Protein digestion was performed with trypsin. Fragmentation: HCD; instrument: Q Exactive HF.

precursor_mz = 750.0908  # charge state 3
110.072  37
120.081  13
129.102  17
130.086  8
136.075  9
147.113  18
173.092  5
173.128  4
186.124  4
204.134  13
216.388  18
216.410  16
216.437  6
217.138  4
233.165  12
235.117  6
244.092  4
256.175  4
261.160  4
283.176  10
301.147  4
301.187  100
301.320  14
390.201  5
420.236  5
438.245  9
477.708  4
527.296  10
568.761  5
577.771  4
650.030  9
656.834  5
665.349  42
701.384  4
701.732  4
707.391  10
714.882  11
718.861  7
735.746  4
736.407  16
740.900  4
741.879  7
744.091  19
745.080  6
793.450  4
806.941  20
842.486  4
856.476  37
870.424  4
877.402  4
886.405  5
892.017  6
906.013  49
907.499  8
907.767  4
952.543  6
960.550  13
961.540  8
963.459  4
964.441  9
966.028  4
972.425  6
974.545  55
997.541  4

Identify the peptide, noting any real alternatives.
VRGVDRTPYLGDVAIVVHPGK - high

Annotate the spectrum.
110.072: immonium H | 120.081: b_2-NH3²⁺ | 129.102: y_1-H2O | 130.086: y_1-NH3 | 136.075: immonium Y | 147.113: y_1 | 186.124: y_2-H2O | 204.134: y_2 | 235.117: internal-HP | 256.175: b_2 | 283.176: y_3-H2O | 301.187: y_3 | 420.236: y_4-H2O | 438.245: y_4 | 527.296: b_5 | 656.834: b_12-NH3²⁺ | 665.349: b_12²⁺ | 714.882: b_13²⁺ | 744.091: precursor-H2O³⁺ | 806.941: b_15²⁺ | 856.476: b_16²⁺ | 906.013: b_17²⁺ | 966.028: b_18-NH3²⁺ | 974.545: b_18²⁺

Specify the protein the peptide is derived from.
Dihydropyrimidinase-related protein 5 (Dpysl5, Q9EQF6), residues 484 to 504.

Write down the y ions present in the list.
y1, y2, y3 and y4.

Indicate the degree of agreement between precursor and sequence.
The calculated value is m/z 750.0902, and the resulting error is +0.8 ppm.